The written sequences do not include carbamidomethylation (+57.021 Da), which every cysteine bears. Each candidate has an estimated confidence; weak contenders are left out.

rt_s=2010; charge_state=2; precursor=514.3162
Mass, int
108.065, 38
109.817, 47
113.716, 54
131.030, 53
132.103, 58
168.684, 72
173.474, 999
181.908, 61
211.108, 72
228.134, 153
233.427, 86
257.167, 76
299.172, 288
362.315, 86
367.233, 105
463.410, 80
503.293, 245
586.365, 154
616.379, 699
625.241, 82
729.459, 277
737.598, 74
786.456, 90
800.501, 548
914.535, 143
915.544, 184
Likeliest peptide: INAIITQVR [99%]
Mods: none | Elemental formula: C45H82N14O13 | Theoretical neutral mass: 1026.6186 Da | Mass error: -0.7 ppm | Share of listed intensity explained: 50% | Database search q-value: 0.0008 | Protein match: RNA-binding protein Snd1 (snd1, B6K4Z1) | Residues: 168-176 | Protein's organism: Schizosaccharomyces japonicus | Order not fixed by the main ion series: T6-R9
Assigned peaks: 503.29: y4+, 616.38: y5+, 729.46: y6+, 800.50: y7+, 914.54: y8+, 228.13: b2+, 299.17: b3+, 211.11: b2-NH3+

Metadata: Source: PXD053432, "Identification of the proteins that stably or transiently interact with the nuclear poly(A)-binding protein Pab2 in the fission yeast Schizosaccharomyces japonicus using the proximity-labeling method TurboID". The sample derives from Schizosaccharomyces japonicus. Recorded for this sample: material: vegetative cells; genotype: parental strain (untagged); treatment: no bait (parental control); extract: streptavidin enrichment of biotinylated proteins. Proteins were subjected to digestion with trypsin. Spectra were recorded on Orbitrap Fusion using HCD fragmentation.